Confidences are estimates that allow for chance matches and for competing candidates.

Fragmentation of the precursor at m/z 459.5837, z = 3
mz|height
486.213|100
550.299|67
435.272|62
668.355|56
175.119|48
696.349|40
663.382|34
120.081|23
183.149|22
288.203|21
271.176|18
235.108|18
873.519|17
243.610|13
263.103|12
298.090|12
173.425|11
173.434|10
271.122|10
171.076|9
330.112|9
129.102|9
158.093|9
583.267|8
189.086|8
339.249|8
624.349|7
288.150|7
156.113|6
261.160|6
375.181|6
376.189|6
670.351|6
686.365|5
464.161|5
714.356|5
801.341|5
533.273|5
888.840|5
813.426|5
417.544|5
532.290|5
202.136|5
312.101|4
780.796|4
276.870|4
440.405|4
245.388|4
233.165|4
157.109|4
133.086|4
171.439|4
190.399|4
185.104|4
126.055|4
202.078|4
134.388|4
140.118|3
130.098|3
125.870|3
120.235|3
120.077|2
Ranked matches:
* ESMRPLLDFLR, 99%
Mods: none
Theoretical neutral mass: 1375.7282 Da
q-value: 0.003
Protein: Sucrose synthase (SBSS2, Q6SJP5)
Order not fixed by the main ion series: S2-R4, P5-L6
Ions assigned: 486.213 b4-H2O, 550.299 y4, 435.272 y3, 175.119 y1, 696.349 b6-H2O, 663.382 y5, 120.081 imm(F), 288.203 y2, 271.176 y2-NH3, 235.108 internal-DF-CO, 873.519 y7, 243.610 b4-H2O++, 263.103 internal-DF, 330.112 b3-H2O, 158.093 y1-NH3, 583.267 b5-H2O, 189.086 a2, 624.349 y10++, 288.150 internal-MR, 261.160 internal-FL, 375.181 internal-SMR, 376.189 internal-LDF, 686.365 a6, 714.356 b6, 533.273 y4-NH3, 532.290 y4-H2O, 233.165 internal-FL-CO, 157.109 y1-H2O

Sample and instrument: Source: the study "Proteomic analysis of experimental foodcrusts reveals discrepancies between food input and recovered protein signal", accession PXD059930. Proteins were proteolysed with trypsin. The mass spectrometer used was Orbitrap Fusion, with HCD as the fragmentation method.